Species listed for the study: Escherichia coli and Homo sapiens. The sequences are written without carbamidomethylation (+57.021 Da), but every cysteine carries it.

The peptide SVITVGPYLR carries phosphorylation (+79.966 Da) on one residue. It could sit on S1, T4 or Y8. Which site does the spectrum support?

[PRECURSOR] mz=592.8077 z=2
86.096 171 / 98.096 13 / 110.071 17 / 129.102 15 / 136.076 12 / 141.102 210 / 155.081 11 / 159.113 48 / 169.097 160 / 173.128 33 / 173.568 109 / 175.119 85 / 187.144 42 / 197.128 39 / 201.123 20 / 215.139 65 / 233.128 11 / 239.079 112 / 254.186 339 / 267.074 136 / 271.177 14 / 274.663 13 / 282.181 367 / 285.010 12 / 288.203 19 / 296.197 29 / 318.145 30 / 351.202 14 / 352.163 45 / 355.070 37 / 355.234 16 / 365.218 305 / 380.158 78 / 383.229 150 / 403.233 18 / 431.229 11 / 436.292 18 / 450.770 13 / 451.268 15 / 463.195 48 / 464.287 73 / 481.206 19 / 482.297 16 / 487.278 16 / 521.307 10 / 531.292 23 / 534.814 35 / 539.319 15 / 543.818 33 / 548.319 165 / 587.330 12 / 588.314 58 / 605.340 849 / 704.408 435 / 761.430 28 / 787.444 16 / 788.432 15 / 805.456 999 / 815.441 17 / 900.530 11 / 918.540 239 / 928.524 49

What is seen for b2 at 267.074, y7 at 805.456 and y8 at 918.540 fits S1 and does not fit T4. y5 at 605.340, y6 at 704.408 and y7 at 805.456: consistent with S1, not with Y8. The modification lies on S1, hence S(ph)VITVGPYLR.

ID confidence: confident, 99%
Annotated peaks: 175.119: y1; 288.203: y2; 451.268: y3; 548.319: y4; 605.340: y5; 704.408: y6; 805.456: y7; 403.233: y7²⁺; 918.540: y8; 267.074: b2; 380.158: b3; 481.206: b4; 271.177: y2-NH3; 531.292: y4-NH3; 588.314: y5-NH3; 787.444: y7-H2O; 788.432: y7-NH3; 900.530: y8-H2O; 450.770: y8-H2O²⁺; 169.097: b2-H3PO4; 282.181: b3-H3PO4; 383.229: b4-H3PO4; 463.195: b4-H2O; 482.297: b5-H3PO4; 539.319: b6-H3PO4; 239.079: a2; 352.163: a3; 543.818: precursor-H3PO4²⁺; 155.081: int GP; 173.128: int TV-CO; 187.144: int IT-CO; 197.128: int IT-H2O; 201.123: int TV; 215.139: int IT; 318.145: int GPY; 431.229: int GPYL; 86.096: L/I immonium; 136.076: Y immonium